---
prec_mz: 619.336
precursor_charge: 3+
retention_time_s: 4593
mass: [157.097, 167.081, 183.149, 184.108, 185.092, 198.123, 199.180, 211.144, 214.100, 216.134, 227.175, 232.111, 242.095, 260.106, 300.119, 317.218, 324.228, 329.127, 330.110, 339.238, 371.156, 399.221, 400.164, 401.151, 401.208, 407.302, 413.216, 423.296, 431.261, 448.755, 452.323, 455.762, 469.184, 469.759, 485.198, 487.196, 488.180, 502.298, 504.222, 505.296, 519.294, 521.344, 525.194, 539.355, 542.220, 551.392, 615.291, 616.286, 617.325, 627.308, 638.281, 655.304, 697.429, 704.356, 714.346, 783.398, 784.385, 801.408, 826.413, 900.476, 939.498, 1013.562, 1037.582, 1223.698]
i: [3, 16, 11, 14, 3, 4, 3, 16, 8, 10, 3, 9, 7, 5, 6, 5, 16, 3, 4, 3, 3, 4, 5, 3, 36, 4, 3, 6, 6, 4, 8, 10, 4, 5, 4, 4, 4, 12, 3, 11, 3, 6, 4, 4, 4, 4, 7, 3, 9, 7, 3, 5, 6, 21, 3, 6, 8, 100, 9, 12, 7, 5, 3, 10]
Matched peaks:
317.218	y3
431.261	y4
216.134	y4^2+
502.298	y5
617.325	y6
704.356	y7
801.408	y8
401.208	y8^2+
900.476	y9
1013.562	y10
1223.698	y12
260.106	b2
783.398	y8-H2O
784.385	y8-NH3
242.095	b2-H2O
329.127	b3-H2O
330.110	b3-NH3
400.164	b4-H2O
401.151	b4-NH3
487.196	b5-H2O
488.180	b5-NH3
615.291	b6-H2O
826.413	b8-NH3
413.216	b8-H2O^2+
939.498	b9-NH3
469.759	b9-H2O^2+
1037.582	b10-H2O
519.294	b10-H2O^2+
232.111	a2
157.097	int. PS-CO
167.081	int. PS-H2O
183.149	int. PL-CO
185.092	int. PS
199.180	int. LL-CO
211.144	int. PL
227.175	int. LL
300.119	int. PSD
324.228	int. PLL
339.238	int. KPL
371.156	int. PSDA
423.296	int. PLLV
452.323	int. KPLL
485.198	int. PSDAN
542.220	int. PSDANG
Candidate: QMSASKPLLVPSDANGLK, 99%
Mods: none
Molecular formula: C80H138N22O26S
Theoretical neutral mass: 1854.9873 Da
Matched intensity: 79%
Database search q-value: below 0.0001
Neutral mass: 1854.986 Da

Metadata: The study's record names Alteromonas macleodii and Ruegeria pomeroyi DSS-3. Recorded for this sample: strain: DSS-3; material: cells; medium: acetate. Digest: trypsin. Tandem mass spectra were obtained on Orbitrap Fusion.